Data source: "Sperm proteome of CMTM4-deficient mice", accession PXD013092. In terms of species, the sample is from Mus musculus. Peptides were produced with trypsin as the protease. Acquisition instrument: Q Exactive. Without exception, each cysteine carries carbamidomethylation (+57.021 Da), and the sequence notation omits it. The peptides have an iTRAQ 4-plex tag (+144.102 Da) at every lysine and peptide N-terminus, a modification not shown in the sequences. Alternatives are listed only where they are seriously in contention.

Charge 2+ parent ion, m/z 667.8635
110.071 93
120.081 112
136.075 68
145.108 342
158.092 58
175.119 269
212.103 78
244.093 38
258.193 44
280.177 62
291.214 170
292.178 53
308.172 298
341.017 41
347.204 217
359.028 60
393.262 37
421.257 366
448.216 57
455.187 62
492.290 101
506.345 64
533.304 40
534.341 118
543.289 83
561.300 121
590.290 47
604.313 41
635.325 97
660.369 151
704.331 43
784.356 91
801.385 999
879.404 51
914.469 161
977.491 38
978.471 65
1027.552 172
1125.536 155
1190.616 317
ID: YLIPNAGDATR, probability 0.99
Mods: only the fixed ones; Precursor mass error: +0.9 ppm; Matched intensity: 66%; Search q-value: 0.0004; Protein: TBC1 domain family member 23 (Tbc1d23, Q8K0F1); Residues: 659-669; Measured neutral mass: 1333.712 Da; Order taken from the database: A6-D8, A9-T10
Peak annotations:
110.071 93 ?
120.081 112 ?
136.075 68 Imm-Y
145.108 342 cleaved tag
158.092 58 y1-NH3
175.119 269 y1
212.103 78 int. PN
244.093 38 int. AGD
258.193 44 ?
280.177 62 a1
291.214 170 ?
292.178 53 ?
308.172 298 b1
341.017 41 ?
347.204 217 y3
359.028 60 ?
393.262 37 a2
421.257 366 b2
448.216 57 ?
455.187 62 int. PNAGD
492.290 101 ?
506.345 64 a3
533.304 40 ?
534.341 118 b3
543.289 83 ?
561.300 121 ?
590.290 47 y6
604.313 41 ?
635.325 97 ?
660.369 151 ?
704.331 43 y7
784.356 91 y8-NH3
801.385 999 y8
879.404 51 ?
914.469 161 y9
977.491 38 ?
978.471 65 ?
1027.552 172 y10
1125.536 155 ?
1190.616 317 ?